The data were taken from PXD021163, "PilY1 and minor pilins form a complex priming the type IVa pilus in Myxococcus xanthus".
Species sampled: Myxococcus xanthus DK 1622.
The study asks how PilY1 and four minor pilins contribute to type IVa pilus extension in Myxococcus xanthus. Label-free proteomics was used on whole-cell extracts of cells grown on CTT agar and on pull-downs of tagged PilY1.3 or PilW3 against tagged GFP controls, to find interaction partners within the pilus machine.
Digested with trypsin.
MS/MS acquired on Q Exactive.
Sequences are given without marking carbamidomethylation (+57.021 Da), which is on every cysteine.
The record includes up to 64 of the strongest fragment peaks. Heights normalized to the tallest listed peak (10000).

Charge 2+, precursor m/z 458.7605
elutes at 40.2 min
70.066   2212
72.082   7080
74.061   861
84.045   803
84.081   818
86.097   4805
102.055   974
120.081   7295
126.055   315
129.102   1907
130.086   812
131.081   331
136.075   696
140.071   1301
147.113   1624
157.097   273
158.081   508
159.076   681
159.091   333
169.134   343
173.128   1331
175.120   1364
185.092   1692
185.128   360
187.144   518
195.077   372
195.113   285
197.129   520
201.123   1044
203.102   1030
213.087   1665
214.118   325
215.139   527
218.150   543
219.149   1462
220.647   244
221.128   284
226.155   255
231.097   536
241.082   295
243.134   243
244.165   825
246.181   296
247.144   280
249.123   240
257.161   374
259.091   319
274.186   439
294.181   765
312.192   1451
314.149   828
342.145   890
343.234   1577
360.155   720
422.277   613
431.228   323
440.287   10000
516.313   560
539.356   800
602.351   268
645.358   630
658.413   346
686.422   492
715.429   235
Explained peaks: 70.066 -> imm. P | 72.082 -> imm. V | 74.061 -> imm. T | 84.045 -> imm. E-H2O | 84.081 -> imm. K-NH3 | 102.055 -> a1+ | 120.081 -> imm. F | 129.102 -> y1-H2O+ | 130.086 -> y1-NH3+ | 147.113 -> y1+ | 169.134 -> VP-CO internal | 195.113 -> PP internal | 197.129 -> VP internal | 203.102 -> a2+ | 213.087 -> b2-H2O+ | 219.149 -> FV-CO internal | 220.647 -> y4++ | 221.128 -> TF-CO internal | 231.097 -> b2+ | 246.181 -> y2+ | 247.144 -> FV internal | 249.123 -> TF internal | 294.181 -> VPP internal | 343.234 -> y3+ | 360.155 -> b3-H2O+ | 422.277 -> y4-H2O+ | 440.287 -> y4+ | 539.356 -> y5+ | 686.422 -> y6+
Proposed sequence: ETFVPPVK (99%)
Formula: C44H69N9O12
Explained intensity: 65%
Backbone bonds with an ion: 6 of 7
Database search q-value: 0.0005
Protein's organism: Myxococcus xanthus
Order taken from the database: E1-T2